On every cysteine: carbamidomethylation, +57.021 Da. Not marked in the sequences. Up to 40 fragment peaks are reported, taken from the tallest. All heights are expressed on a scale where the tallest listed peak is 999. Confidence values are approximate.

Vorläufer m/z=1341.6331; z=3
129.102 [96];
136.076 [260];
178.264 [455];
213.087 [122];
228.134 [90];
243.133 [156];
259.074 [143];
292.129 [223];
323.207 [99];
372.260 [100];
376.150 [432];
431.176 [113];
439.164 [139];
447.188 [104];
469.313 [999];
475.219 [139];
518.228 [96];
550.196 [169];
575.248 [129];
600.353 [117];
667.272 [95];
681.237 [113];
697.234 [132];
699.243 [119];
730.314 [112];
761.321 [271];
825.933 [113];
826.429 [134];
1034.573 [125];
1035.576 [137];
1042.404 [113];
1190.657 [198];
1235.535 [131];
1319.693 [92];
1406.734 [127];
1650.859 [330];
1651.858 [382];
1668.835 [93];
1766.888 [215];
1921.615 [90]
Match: EM[Oxidation]YQMITM[Oxidation]GGNAELELVDSLDPFSEGVTFSVMPPKK
Estimated confidence: 80%
Runners-up: EM[Oxidation]YQM[Oxidation]ITMGGNAELELVDSLDPFSEGVTFSVMPPKK (5%)
The site of the modification is ambiguous.
Precursor neutral mass: 4021.877 Da
Ion assignments (best match): 129.102: y1-H2O | 136.076: immonium Y | 213.087: b2-CH4SO | 243.133: int EL | 259.074: b2-H2O | 292.129: int YQ | 323.207: int PPK | 372.260: y3 | 376.150: b3-CH4SO | 431.176: int DSLD | 439.164: int M[Oxidation]YQ | 447.188: int DPFS | 469.313: y4 | 550.196: b4-H2O | 600.353: y5 | 681.237: b5-H2O | 699.243: b5 | 825.933: y15^2 | 826.429: y15^2+i | 1034.573: y9 | 1035.576: y9+i | 1042.404: b8-H2O | 1190.657: y11 | 1319.693: y12 | 1406.734: y13 | 1650.859: y15 | 1651.858: y15+i

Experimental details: Organism: Saccharomyces cerevisiae. Recorded for this sample: material: recombinant full-length Sgo1 with condensin holo-complex; treatment: BS3 crosslinking; extract: gel band, GluC then trypsin digest. Proteins were proteolysed with trypsin. The instrument was Orbitrap Fusion Lumos.